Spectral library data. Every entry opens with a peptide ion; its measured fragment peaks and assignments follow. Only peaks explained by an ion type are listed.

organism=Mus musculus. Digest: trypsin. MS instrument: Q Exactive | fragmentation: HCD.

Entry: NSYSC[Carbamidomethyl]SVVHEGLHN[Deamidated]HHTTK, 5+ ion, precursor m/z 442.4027
174.087 : 0.67 <a2>
184.072 : 0.30 <b2-H2O>
202.081 : 0.31 <b2>
248.159 : 0.64 <y2>
312.167 : 0.58 <y5++>
347.137 : 0.38 <b3-H2O>
349.207 : 0.52 <y3>
437.213 : 0.58 <internal HEGL>
437.877 : 0.47 <y11+++>
438.211 : 0.66 <y7++>
468.257 : 0.41 <y4-H2O>
470.899 : 0.42 <y12+++>
486.267 : 0.67 <y4>
578.779 : 0.33 <y10-H2O++>
605.315 : 0.32 <y5-H2O>
623.326 : 0.92 <y5>
647.306 : 0.30 <y11-H2O++>
647.808 : 0.31 <y11-NH3++>
656.309 : 1.00 <y11++>
697.342 : 0.30 <y12-NH3++>
705.848 : 0.42 <y12++>
720.341 : 0.33 <y6-H2O>
738.353 : 0.61 <y6>
Estimated confidence: 0.99

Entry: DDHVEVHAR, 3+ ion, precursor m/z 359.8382
84.045 : 0.10 <imm(E-H2O)>
88.040 : 0.17 <a1>
102.055 : 0.08 <imm(E)>
110.071 : 1.00 <imm(H)>
158.092 : 0.08 <y1-NH3>
175.118 : 0.39 <y1>
192.110 : 0.32 <y3++>
201.123 : 0.10 <internal VE-CO>
209.103 : 0.05 <internal HA>
209.139 : 0.07 <internal HV-CO>
229.118 : 0.06 <internal VE>
237.134 : 0.10 <internal HV>
241.645 : 0.11 <y4++>
246.156 : 0.38 <y2>
253.093 : 0.05 <internal DH>
283.155 : 0.24 <y7+++>
297.161 : 0.07 <y5-H2O++>
321.496 : 0.06 <y8+++>
348.164 : 0.05 <internal HVE-H2O>
350.107 : 0.07 <b3-H2O>
355.700 : 0.05 <y6++>
366.177 : 0.05 <internal HVE>
368.120 : 0.22 <b3>
383.214 : 0.22 <y3>
467.187 : 0.09 <b4>
482.282 : 0.17 <y4>
596.229 : 0.10 <b5>
611.323 : 0.19 <y5>
710.390 : 0.08 <y6>
Estimated confidence: 0.99

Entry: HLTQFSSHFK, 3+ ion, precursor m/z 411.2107
86.097 : 0.98 <imm(L/I)>
101.071 : 0.09 <imm(Q)>
110.071 : 0.67 <imm(H)>
120.080 : 1.00 <imm(F)>
129.102 : 0.41 <y1-H2O>
130.086 : 0.20 <y1-NH3>
147.112 : 0.22 <y1>
223.154 : 0.15 <a2>
225.097 : 0.13 <internal SH>
251.149 : 0.33 <b2>
285.133 : 0.08 <internal HF>
294.181 : 0.10 <y2>
312.129 : 0.10 <internal SSH>
352.197 : 0.10 <b3>
431.238 : 0.08 <y3>
459.197 : 0.07 <internal FSSH>
462.244 : 0.06 <b4-H2O>
480.255 : 0.08 <b4>
518.272 : 0.06 <y4>
605.302 : 0.15 <y5>
752.367 : 0.06 <y6>
Estimated confidence: 0.99